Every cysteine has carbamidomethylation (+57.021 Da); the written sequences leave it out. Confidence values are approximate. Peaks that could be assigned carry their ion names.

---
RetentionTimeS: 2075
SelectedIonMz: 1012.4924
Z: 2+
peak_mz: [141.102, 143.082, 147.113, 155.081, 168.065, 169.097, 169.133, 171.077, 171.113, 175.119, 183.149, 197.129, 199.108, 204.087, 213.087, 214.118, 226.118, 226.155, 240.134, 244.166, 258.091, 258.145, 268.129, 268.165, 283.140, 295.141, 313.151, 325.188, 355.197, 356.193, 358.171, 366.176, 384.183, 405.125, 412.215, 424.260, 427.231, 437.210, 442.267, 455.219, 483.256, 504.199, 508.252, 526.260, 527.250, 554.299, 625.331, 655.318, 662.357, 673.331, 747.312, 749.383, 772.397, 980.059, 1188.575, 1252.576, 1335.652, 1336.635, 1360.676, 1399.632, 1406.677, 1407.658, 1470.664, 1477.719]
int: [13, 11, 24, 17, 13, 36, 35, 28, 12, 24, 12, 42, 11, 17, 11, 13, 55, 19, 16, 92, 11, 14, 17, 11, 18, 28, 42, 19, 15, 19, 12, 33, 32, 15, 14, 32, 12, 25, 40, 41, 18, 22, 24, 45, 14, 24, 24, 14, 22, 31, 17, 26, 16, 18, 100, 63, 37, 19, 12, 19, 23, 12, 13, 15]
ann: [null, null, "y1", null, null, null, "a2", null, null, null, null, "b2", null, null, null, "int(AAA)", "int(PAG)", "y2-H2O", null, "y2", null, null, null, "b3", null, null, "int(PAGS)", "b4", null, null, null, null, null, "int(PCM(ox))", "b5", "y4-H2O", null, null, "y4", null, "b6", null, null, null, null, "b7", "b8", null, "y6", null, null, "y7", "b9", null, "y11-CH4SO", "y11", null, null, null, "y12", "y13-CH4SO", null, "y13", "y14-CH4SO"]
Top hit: VPAGSAAAFPCM(ox)VSGYPTPK 99%
Modifications: oxidation on M12
Bonds covered: 13 of 19
Source protein: Heparan sulfate proteoglycan 2 (HSPG2, A0ABI8AJX6)
Protein positions: 3613-3632
Stretches of unproven order: V1-P2, P10-V13, G15-Y16, P17-T18

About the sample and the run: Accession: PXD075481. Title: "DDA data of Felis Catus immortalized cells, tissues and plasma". The sample is from Felis catus. Sample details: material: brain tissue; health: healthy. The protease used was trypsin. For these measurements the instrument was Q Exactive HF and fragmentation was done by HCD.